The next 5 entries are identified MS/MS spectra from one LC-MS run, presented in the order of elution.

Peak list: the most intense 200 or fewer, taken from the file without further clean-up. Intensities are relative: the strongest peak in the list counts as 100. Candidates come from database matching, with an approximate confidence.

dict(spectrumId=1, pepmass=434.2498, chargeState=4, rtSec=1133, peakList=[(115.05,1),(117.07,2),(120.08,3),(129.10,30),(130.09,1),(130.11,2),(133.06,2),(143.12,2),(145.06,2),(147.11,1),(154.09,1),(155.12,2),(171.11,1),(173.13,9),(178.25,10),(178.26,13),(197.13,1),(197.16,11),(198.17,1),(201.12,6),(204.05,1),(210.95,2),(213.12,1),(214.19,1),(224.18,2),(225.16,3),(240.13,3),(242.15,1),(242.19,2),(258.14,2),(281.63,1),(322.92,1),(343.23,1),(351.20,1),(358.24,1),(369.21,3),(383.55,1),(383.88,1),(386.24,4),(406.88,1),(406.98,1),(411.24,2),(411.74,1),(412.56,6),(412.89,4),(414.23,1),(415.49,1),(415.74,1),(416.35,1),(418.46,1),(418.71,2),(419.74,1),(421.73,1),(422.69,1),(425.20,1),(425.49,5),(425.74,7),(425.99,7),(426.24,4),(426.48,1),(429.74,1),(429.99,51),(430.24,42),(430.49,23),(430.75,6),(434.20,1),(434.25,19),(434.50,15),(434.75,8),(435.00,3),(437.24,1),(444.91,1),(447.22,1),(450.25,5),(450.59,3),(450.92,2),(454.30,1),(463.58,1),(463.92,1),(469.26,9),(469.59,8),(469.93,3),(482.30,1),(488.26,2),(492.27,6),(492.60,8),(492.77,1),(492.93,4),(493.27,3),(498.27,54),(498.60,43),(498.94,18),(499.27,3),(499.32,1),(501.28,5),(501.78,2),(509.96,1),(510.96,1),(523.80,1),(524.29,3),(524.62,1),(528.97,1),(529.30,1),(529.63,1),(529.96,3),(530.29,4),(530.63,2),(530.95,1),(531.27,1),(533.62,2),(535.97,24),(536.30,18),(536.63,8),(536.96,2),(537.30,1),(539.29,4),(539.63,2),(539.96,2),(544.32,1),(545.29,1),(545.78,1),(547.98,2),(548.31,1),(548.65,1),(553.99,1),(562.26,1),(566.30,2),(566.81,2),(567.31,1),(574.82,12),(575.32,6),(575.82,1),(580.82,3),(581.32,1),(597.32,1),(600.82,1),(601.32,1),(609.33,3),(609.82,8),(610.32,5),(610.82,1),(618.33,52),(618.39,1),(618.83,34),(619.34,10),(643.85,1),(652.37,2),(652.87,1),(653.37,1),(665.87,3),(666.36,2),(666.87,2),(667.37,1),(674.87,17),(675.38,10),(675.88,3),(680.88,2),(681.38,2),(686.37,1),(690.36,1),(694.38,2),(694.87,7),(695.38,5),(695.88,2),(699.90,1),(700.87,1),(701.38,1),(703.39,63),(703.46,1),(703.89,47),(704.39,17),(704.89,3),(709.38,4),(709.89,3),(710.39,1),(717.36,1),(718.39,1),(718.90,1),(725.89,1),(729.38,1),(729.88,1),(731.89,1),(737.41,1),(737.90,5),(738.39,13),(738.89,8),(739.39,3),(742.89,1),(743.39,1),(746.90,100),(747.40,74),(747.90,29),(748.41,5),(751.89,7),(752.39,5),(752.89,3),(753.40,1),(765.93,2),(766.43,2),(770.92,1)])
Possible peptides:
  KLSGLSFKRNRKEGGG (very high)
Fragment assignments: y2-18 at 115.05; SG-28 internal at 117.07; immonium F at 120.08; y2 at 133.06; GL-28 internal at 143.12; SG internal at 145.06; GL internal at 171.11; LS-28 internal at 173.13; LS internal at 201.12; a2 at 214.19; b2-18 at 224.18; b2-17 at 225.16; KE-18 internal at 240.13; b2 at 242.19; KE internal at 258.14; a4 at 358.24; b4-17 at 369.21; y10^3 at 383.55; y10^3 M+1 at 383.88; b4 at 386.24; y11^3 at 412.56; y11^3 M+1 at 412.89; parent-18^4 at 429.74; parent-17^4 at 429.99; parent-17^4 M+1 at 430.24; parent-17^4 M+2 at 430.49; parent-17^4 M+3 at 430.75; parent^4 at 434.25; parent^4 M+1 at 434.50; parent^4 M+2 at 434.75; parent^4 M+3 at 435.00; y8^2 at 437.24; y5 at 447.22; y12^3 at 450.25; y12^3 M+1 at 450.59; y12^3 M+2 at 450.92; y13^3 at 469.26; y13^3 M+1 at 469.59; y13^3 M+2 at 469.93; b5-17 at 482.30; y14^3 at 498.27; y14^3 M+1 at 498.60; y14^3 M+2 at 498.94; y14^3 M+3 at 499.27; b5 at 499.32; y9^2 at 501.28; y9^2 M+1 at 501.78; y15^3 at 535.97; y15^3 M+1 at 536.30; y15^3 M+2 at 536.63; y10-17^2 at 566.30; y10-17^2 M+1 at 566.81; y10-17^2 M+2 at 567.31; y10^2 at 574.82; y10^2 M+1 at 575.32; y10^2 M+2 at 575.82; y11-18^2 at 609.33; y11-17^2 at 609.82; y11-17^2 M+1 at 610.32; y11-17^2 M+2 at 610.82; y11^2 at 618.33; y11^2 M+1 at 618.83; y11^2 M+2 at 619.34; y12-18^2 at 665.87; y12-17^2 at 666.36; y12^2 at 674.87; y12^2 M+1 at 675.38; y12^2 M+2 at 675.88; y13-18^2 at 694.38; y13-17^2 at 694.87; y13-17^2 M+1 at 695.38; y13-17^2 M+2 at 695.88; y13^2 at 703.39; y13^2 M+1 at 703.89; y13^2 M+2 at 704.39; y13^2 M+3 at 704.89; y7 at 717.36; y14-18^2 at 737.90; y14-17^2 at 738.39; y14-17^2 M+1 at 738.89; y14-17^2 M+2 at 739.39; y14^2 at 746.90; y14^2 M+1 at 747.40; y14^2 M+2 at 747.90; y14^2 M+3 at 748.41

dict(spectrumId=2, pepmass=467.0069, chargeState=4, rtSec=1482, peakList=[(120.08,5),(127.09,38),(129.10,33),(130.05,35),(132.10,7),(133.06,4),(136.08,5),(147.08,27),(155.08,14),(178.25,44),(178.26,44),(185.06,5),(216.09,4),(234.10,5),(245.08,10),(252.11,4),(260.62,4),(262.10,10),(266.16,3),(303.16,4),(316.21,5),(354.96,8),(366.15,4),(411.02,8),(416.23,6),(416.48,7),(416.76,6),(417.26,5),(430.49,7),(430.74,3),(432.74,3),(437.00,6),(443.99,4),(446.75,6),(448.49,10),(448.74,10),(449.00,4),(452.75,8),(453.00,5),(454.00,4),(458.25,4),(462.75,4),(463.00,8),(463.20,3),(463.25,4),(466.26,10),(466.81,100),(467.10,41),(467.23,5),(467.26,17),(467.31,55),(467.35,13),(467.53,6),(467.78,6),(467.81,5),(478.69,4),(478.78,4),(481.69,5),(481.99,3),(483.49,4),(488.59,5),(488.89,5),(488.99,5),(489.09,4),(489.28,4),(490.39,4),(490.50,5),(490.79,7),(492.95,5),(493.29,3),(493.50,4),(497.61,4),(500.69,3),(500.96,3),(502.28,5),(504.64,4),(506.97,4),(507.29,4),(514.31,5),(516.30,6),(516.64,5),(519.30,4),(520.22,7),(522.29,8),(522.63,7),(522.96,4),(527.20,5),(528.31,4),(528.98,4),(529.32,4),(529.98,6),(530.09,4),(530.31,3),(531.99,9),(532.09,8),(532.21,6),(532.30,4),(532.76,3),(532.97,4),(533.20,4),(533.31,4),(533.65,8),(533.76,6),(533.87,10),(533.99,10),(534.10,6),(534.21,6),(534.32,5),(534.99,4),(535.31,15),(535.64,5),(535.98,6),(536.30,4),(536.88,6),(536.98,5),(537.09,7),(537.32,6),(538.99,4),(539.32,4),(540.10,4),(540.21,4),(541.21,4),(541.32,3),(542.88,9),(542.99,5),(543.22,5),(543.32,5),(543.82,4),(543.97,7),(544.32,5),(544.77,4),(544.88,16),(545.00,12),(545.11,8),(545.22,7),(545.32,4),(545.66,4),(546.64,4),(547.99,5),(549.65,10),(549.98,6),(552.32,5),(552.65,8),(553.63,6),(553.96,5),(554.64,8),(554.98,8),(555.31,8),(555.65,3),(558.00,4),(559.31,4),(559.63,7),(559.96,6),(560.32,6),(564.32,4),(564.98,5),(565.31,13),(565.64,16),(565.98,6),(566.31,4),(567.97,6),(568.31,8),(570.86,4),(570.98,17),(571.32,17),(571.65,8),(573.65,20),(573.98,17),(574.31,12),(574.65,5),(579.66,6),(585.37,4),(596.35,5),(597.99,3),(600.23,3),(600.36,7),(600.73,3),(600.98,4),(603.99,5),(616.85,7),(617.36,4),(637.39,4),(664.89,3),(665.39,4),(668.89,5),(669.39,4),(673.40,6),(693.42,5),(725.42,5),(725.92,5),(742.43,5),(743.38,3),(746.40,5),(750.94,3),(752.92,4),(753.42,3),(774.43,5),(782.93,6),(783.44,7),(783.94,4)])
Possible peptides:
  GPNNHLLKNM(ox)KKIVDQ (high)
Fragment assignments: a2 at 127.09; y1-17 at 130.05; y1 at 147.08; b2 at 155.08; y2-17 at 245.08; b5^2 at 260.62; y2 at 262.10; NNH internal at 366.15; y15^4 at 452.75; y15^4 M+1 at 453.00; parent-17^4 at 462.75; PNNH internal at 463.20; b13^3 at 502.28; b5 at 520.22; y13^3 at 532.97; y13^3 M+1 at 533.31; b14^3 at 535.31; b14^3 M+1 at 535.64; b14^3 M+2 at 535.98; y9^2 at 560.32; y14^3 at 570.98; y14^3 M+1 at 571.32; y14^3 M+2 at 571.65; b15^3 at 573.65; b15^3 M+1 at 573.98; b15^3 M+2 at 574.31; b15^3 M+3 at 574.65; y10^2 at 616.85; y10^2 M+1 at 617.36; y11-17^2 at 664.89; y11-17^2 M+1 at 665.39; y11^2 at 673.40; b7 at 746.40; b13^2 at 752.92; b13^2 M+1 at 753.42

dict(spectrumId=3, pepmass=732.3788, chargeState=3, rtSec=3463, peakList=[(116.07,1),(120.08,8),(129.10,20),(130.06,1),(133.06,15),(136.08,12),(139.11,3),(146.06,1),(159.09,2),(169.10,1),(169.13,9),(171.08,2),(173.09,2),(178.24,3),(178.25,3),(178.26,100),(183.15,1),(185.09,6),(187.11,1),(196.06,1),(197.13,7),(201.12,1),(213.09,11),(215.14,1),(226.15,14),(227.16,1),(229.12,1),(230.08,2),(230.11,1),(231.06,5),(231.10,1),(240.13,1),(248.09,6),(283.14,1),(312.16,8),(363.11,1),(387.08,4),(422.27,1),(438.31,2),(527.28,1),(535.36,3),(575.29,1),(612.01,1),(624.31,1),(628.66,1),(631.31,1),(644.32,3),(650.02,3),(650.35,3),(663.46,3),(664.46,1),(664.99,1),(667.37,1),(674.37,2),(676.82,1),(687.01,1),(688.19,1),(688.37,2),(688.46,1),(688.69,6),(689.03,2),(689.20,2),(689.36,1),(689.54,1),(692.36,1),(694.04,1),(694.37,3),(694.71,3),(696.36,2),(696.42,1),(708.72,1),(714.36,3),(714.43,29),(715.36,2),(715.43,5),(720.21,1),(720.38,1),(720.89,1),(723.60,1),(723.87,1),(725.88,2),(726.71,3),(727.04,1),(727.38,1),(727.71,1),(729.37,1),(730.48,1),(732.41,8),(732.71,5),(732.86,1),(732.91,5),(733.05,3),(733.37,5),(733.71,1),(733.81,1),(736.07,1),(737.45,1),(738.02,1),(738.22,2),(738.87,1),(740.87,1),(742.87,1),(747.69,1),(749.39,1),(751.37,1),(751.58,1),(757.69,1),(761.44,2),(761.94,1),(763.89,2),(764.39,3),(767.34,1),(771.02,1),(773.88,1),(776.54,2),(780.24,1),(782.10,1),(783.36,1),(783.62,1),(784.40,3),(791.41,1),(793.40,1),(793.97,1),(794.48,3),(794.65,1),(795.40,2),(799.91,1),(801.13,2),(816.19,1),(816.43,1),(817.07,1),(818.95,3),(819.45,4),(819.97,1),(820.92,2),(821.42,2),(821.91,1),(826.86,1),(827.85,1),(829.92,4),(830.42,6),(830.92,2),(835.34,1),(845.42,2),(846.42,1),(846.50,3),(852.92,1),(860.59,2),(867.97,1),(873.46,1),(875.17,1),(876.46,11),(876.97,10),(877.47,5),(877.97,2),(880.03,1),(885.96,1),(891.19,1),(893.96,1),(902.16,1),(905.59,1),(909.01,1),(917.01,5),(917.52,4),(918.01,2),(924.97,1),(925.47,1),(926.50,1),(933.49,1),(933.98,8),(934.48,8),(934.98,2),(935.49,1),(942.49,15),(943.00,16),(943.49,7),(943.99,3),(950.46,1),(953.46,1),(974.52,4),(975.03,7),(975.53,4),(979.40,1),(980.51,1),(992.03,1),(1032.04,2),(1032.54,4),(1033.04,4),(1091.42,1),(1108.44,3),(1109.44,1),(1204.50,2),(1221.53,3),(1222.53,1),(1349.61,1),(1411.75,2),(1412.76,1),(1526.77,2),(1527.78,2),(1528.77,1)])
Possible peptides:
  DPVPKPVIKIEKIEDMDDN (very high)
Fragment assignments: y1 at 133.06; a2 at 185.09; b2 at 213.09; y2-18 at 230.08; y2-17 at 231.06; y2 at 248.09; b3 at 312.16; y3 at 363.11; PVPK internal at 422.27; KPVI internal at 438.31; PKPVI internal at 535.36; PKPVIK internal at 663.46; PKPVIK internal M+1 at 664.46; y18^3 at 694.04; y6-18 at 720.21; y6 at 738.22; b14^2 at 793.97; y14-18^2 at 820.92; y14-18^2 M+1 at 821.42; y14^2 at 829.92; y14^2 M+1 at 830.42; y14^2 M+2 at 830.92; b8 at 846.50; y15^2 at 893.96; b16^2 at 917.01; b16^2 M+1 at 917.52; y16-18^2 at 933.49; y16-17^2 at 933.98; y16-17^2 M+1 at 934.48; y16-17^2 M+2 at 934.98; y16^2 at 942.49; y16^2 M+1 at 943.00; y16^2 M+2 at 943.49; y16^2 M+3 at 943.99; b17^2 at 974.52; b17^2 M+1 at 975.03; b17^2 M+2 at 975.53; y8 at 979.40; y17^2 at 992.03; b18^2 at 1032.04; b18^2 M+1 at 1032.54; b18^2 M+2 at 1033.04; y9-17 at 1091.42; y9 at 1108.44; y9 M+1 at 1109.44; y10-17 at 1204.50; y10 at 1221.53; y10 M+1 at 1222.53; y11 at 1349.61

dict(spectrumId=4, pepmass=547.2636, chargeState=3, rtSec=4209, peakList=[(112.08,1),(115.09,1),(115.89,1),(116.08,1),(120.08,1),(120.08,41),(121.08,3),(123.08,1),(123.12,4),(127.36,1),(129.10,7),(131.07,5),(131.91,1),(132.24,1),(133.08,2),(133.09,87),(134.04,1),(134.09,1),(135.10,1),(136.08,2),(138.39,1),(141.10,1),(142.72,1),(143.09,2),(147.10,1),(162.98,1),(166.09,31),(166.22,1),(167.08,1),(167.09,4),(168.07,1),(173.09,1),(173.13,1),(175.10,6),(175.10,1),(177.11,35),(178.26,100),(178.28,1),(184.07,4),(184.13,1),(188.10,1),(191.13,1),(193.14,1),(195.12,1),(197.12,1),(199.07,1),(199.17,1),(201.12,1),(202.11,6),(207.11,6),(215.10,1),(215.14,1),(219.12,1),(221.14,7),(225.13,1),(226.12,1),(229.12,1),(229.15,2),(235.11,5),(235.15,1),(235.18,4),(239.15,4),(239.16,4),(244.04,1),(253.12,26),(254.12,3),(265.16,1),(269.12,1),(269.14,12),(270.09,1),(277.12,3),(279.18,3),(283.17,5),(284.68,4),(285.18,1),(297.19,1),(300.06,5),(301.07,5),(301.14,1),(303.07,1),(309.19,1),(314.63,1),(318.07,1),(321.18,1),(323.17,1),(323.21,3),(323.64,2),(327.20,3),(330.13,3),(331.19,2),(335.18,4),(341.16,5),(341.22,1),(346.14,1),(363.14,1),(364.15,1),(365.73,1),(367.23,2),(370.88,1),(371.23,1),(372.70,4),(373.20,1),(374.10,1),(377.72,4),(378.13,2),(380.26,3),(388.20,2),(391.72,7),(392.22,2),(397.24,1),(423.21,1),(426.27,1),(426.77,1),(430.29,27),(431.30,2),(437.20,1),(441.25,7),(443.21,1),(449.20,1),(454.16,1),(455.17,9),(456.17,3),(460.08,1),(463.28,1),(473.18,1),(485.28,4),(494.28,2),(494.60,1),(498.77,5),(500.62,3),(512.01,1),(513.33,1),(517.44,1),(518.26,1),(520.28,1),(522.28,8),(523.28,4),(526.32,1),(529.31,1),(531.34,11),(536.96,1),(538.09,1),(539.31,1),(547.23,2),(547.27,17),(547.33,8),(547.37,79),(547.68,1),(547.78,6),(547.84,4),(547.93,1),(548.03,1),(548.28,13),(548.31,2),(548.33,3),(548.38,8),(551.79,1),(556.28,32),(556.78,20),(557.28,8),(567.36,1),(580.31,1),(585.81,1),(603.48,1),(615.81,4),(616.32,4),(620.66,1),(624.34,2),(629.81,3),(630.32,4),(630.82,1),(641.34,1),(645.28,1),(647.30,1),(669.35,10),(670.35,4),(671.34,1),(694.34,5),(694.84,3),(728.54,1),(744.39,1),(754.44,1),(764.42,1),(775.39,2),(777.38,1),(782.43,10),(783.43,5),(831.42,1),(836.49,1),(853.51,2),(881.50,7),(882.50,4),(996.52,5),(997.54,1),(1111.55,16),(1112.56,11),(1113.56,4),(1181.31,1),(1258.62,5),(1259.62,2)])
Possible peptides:
  ERHVFIVDDFESF (very high)
Fragment assignments: immonium F at 120.08; immonium F M+1 at 121.08; y1 at 166.09; y1 M+1 at 167.09; y2-18 at 235.11; y2 at 253.12; y2 M+1 at 254.12; b2-17 at 269.12; VDD internal at 330.13; b5^2 at 335.18; y3-18 at 364.15; DDF internal at 378.13; b6^2 at 391.72; b6^2 M+1 at 392.22; b3 at 423.21; b7^2 at 441.25; IVDD internal at 443.21; a4 at 494.28; b8^2 at 498.77; b4 at 522.28; b4 M+1 at 523.28; b9^2 at 556.28; b9^2 M+1 at 556.78; b9^2 M+2 at 557.28; b10^2 at 629.81; b10^2 M+1 at 630.32; b10^2 M+2 at 630.82; b5 at 669.35; b5 M+1 at 670.35; b11^2 at 694.34; b11^2 M+1 at 694.84; a6 at 754.44; b6-18 at 764.42; b6 at 782.43; b6 M+1 at 783.43; a7 at 853.51; b7 at 881.50; b7 M+1 at 882.50; b8 at 996.52; b9 at 1111.55; b9 M+1 at 1112.56; b9 M+2 at 1113.56; b10 at 1258.62; b10 M+1 at 1259.62

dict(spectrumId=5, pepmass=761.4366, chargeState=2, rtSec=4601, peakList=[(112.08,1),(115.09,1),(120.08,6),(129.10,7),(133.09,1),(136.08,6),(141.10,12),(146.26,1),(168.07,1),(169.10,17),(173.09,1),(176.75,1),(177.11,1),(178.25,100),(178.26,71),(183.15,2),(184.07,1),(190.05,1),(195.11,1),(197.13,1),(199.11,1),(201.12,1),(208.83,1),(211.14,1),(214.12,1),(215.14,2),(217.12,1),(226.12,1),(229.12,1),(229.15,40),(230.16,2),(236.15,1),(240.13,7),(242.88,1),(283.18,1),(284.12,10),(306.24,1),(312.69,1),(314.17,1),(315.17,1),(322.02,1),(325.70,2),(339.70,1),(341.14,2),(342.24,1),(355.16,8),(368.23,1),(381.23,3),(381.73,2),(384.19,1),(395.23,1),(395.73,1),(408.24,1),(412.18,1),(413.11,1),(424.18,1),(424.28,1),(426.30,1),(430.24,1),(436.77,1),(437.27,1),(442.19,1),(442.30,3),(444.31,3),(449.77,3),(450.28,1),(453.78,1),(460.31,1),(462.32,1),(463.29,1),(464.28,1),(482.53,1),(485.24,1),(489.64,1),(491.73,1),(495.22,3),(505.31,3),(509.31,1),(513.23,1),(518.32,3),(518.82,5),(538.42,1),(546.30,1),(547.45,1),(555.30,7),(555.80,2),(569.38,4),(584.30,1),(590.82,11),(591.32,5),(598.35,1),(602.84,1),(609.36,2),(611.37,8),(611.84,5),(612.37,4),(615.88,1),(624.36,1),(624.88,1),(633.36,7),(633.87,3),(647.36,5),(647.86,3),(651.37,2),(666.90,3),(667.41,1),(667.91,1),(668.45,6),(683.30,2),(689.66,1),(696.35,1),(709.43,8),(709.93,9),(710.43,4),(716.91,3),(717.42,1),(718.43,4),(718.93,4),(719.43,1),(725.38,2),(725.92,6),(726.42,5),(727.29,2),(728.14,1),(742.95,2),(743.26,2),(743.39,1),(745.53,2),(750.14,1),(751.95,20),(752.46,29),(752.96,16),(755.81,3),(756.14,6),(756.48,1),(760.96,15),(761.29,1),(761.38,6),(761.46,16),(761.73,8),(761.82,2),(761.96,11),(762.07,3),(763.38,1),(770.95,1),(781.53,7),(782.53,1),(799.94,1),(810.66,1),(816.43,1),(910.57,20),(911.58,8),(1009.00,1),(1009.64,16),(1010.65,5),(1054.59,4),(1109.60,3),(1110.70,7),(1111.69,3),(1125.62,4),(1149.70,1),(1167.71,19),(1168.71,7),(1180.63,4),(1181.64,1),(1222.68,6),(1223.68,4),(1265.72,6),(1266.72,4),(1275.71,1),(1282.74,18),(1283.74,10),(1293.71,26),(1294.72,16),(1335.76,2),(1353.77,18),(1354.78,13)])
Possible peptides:
  APADGTVELVRALPL (very high)
Fragment assignments: a2 at 141.10; b2 at 169.10; TV internal at 201.12; y2-18 at 211.14; VE internal at 229.12; y2 at 229.15; y2 M+1 at 230.16; b3 at 240.13; PAD internal at 284.12; PADG internal at 341.14; y3 at 342.24; b4 at 355.16; a5 at 384.19; b5 at 412.18; PADGT internal at 442.19; a6 at 485.24; b6-18 at 495.22; b6 at 513.23; b11-18^2 at 546.30; b11^2 at 555.30; b11^2 M+1 at 555.80; y5 at 569.38; b12^2 at 590.82; b12^2 M+1 at 591.32; y12-17^2 at 633.36; y12-17^2 M+1 at 633.87; b13^2 at 647.36; b13^2 M+1 at 647.86; y6 at 668.45; y14-18^2 at 716.91; y14^2 at 725.92; y14^2 M+1 at 726.42; y7 at 781.53; y8 at 910.57; y8 M+1 at 911.58; y9 at 1009.64; y9 M+1 at 1010.65; b11 at 1109.60; y10 at 1110.70; y10 M+1 at 1111.69; y11-18 at 1149.70; y11 at 1167.71; y11 M+1 at 1168.71; b12 at 1180.63; b12 M+1 at 1181.64; a13 at 1265.72; a13 M+1 at 1266.72; b13-18 at 1275.71; y12 at 1282.74; y12 M+1 at 1283.74; b13 at 1293.71; b13 M+1 at 1294.72; y13-18 at 1335.76; y13 at 1353.77; y13 M+1 at 1354.78

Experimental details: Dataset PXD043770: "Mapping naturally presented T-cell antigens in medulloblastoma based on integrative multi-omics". The sample analysed here came from Homo sapiens. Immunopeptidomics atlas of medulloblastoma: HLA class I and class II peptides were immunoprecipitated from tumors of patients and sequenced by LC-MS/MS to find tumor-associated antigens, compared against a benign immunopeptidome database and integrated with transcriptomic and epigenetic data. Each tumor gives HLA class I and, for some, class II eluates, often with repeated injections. Enzyme: none (no digestion step). Acquisition: HCD on Orbitrap Fusion Lumos.